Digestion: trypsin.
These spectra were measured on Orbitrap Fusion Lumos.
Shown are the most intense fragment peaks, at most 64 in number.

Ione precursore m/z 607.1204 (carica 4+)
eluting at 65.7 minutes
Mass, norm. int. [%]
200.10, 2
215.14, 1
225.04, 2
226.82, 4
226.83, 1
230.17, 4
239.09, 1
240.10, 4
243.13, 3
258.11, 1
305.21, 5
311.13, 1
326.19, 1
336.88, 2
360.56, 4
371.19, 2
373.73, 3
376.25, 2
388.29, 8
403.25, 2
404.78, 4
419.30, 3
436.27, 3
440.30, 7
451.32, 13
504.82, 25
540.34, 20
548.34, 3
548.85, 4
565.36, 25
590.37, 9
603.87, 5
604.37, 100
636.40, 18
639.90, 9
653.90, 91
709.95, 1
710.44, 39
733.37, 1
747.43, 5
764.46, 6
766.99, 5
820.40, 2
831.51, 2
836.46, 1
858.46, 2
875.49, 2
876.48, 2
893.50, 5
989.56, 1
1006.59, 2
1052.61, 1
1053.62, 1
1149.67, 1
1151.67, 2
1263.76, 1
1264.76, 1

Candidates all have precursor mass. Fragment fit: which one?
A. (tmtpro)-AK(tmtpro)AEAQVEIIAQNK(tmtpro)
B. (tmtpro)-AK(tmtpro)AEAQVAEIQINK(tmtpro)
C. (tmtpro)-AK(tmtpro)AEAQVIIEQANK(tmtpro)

Option C. The number of matched b and y ions is 11 for A, 9 for B and 16 for C.

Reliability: firm, 99%
Identified fragments: 200.10 is internal-AQ, 215.14 is internal-IE-28, 240.10 is internal-EQ-18, 243.13 is internal-IE, 258.11 is internal-EQ, 305.21 is intact tag, 371.19 is internal-IEQ, 376.25 is b(1), 404.78 is b(2)(2+), 440.30 is b(3)(2+), 451.32 is y(1), 504.82 is b(4)(2+), 540.34 is b(5)(2+), 548.34 is y(2)-17, 565.36 is y(2), 604.37 is b(6)(2+), 636.40 is y(3), 653.90 is b(7)(2+), 710.44 is b(8)(2+), 747.43 is y(4)-17, 764.46 is y(4), 766.99 is b(9)(2+), 831.51 is b(10)(2+), 875.49 is y(5)-18, 876.48 is y(5)-17, 893.50 is y(5), 989.56 is y(6)-17, 1006.59 is y(6)